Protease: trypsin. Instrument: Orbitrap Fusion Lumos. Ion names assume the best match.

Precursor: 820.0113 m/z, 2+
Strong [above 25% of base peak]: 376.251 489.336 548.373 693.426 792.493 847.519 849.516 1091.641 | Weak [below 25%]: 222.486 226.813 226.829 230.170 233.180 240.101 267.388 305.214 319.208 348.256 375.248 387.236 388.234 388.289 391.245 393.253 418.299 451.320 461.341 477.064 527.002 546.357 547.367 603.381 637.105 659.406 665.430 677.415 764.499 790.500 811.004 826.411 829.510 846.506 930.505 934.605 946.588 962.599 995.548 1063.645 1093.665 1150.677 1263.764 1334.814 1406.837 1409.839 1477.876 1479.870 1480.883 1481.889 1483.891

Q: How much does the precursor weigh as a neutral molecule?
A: 1638.008 Da [(m/z − 1.00728) × 2].

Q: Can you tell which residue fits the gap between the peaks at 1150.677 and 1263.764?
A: Delta = 113.087; match: leucine or isoleucine (L/I) (residue mass 113.084).

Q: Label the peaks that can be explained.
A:
m/z 451.320: y1
m/z 548.373: y2
m/z 677.415: y3
m/z 790.500: y4
m/z 847.519: y5
m/z 946.588: y6
m/z 1093.665: y7
m/z 1150.677: y8
m/z 1263.764: y9
m/z 376.251: b1
m/z 489.336: b2
m/z 546.357: b3
m/z 693.426: b4
m/z 792.493: b5
m/z 849.516: b6
m/z 962.599: b7
m/z 1091.641: b8
m/z 659.406: y3-18
m/z 829.510: y5-18
m/z 348.256: a1
m/z 461.341: a2
m/z 665.430: a4
m/z 764.499: a5
m/z 934.605: a7
m/z 1063.645: a8
m/z 811.004: precursor-18(2+)
m/z 305.214: intact tag

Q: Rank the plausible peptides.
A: (+304.21)-AIGFVGIEPK(+304.21)
Estimated confidence: very likely, 90%
Close rivals: none in contention

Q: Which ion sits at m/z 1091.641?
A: The peak at m/z 1091.641 is the ion b8, which here means the first 8 residues (AIGFVGIE), charge 1+.

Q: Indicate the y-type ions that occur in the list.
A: y1, y2, y3, y4, y5, y6, y7, y8 and y9.

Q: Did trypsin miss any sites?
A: Zero missed sites.

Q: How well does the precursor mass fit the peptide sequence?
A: Computed m/z 820.0074, giving +4.8 ppm error.